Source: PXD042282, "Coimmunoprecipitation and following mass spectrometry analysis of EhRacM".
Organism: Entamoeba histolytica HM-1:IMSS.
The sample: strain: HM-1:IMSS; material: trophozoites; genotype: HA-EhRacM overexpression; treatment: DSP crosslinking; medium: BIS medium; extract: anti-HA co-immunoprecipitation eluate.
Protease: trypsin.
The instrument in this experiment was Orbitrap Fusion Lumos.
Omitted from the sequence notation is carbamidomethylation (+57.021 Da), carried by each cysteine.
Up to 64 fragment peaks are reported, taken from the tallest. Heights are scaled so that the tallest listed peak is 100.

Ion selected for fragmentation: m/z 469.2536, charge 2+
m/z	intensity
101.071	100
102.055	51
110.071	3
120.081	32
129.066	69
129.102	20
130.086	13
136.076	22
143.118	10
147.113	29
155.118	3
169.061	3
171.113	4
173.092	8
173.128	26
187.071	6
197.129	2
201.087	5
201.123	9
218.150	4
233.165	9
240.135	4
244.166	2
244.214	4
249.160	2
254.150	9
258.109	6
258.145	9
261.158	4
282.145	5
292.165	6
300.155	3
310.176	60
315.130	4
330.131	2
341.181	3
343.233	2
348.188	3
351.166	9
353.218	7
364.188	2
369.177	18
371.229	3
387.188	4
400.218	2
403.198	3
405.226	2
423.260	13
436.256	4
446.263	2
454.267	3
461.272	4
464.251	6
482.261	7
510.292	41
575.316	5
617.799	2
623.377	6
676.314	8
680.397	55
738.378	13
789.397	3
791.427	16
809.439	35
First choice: GAEGISIYK (very strong)
Calculated mass: 936.4916 Da; Error: +1.1 ppm; Cleavages seen: 7 of 8; Neutral mass: 936.493 Da
Identified fragments: 147.11: y1, 310.18: y2, 423.26: y3, 510.29: y4, 623.38: y5, 680.40: y6, 809.44: y7, 405.23: y7^2+, 129.07: b2, 258.11: b3, 315.13: b4, 129.10: y1-H2O, 130.09: y1-NH3, 292.17: y2-H2O, 791.43: y7-H2O, 101.07: a2, 143.12: int(GI-CO), 169.06: int(EG-H2O), 171.11: int(GI), 173.09: int(AE-CO), 173.13: int(IS-CO), 187.07: int(EG), 201.09: int(AE), 201.12: int(IS), 240.14: int(GIS-H2O), 258.15: int(GIS), 282.15: int(EGI-H2O), 300.16: int(EGI), 364.19: int(SIY), 371.23: int(GISI), 387.19: int(EGIS), 102.06: E immonium, 136.08: Y immonium